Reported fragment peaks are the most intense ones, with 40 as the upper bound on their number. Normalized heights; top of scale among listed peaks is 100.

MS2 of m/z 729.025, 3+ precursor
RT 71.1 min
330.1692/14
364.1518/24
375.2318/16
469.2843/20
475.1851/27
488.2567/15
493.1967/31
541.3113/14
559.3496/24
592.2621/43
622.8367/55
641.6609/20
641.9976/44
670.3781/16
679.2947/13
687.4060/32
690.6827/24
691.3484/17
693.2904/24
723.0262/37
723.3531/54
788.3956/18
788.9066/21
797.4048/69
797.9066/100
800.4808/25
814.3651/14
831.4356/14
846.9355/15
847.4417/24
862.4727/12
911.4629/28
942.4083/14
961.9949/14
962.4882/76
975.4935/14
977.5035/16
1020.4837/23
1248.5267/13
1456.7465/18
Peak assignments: y5 (559.3496), y6 +Q (687.4060), y7 +I (800.4808), y8 2+ +H (469.2843), y10 2+ +GS (541.3113), y11 2+ +Y (622.8367), y13 +PD (1456.7465), y14 2+ +H (797.4048), y15 2+ +V (846.9355), y16 2+ +E (911.4629), y17 2+ +T (961.9949), y17 3+ (641.6609), y18 3+ +F (690.6827), b3 +N[+0.9840]FT (364.1518), b4 +E (493.1967), b5 +V (592.2621), b11 (1248.5267), b12 2+ +H (693.2904), y6-NH3 (670.3781), y14-H2O 2+ (788.3956), y14-NH3 2+ (788.9066), b4-H2O (475.1851), precursor-H2O 3+ (723.0262), precursor-NH3 3+ (723.3531), int(TEV) (330.1692), y17 3+ iso1 (641.9976), y14 2+ iso1 (797.9066), y15 2+ iso1 (847.4417)
ID: N[+0.9840]FTEVHPDYGSHIQALLDK - high
Modifications: deamidation on N1; Calculated mass: 2184.0487 Da; Species: Homo sapiens; Order not fixed by the main ion series: P7-D8, G10-S11, A15-K19

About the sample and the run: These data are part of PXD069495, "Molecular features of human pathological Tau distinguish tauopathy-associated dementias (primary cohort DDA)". The sample derives from Homo sapiens. Conditions of this sample: material: cerebral cortex; clinical group: chronic traumatic encephalopathy; extract: sarkosyl-insoluble fraction. The proteins underwent trypsin digestion. Spectrometer: timsTOF Pro.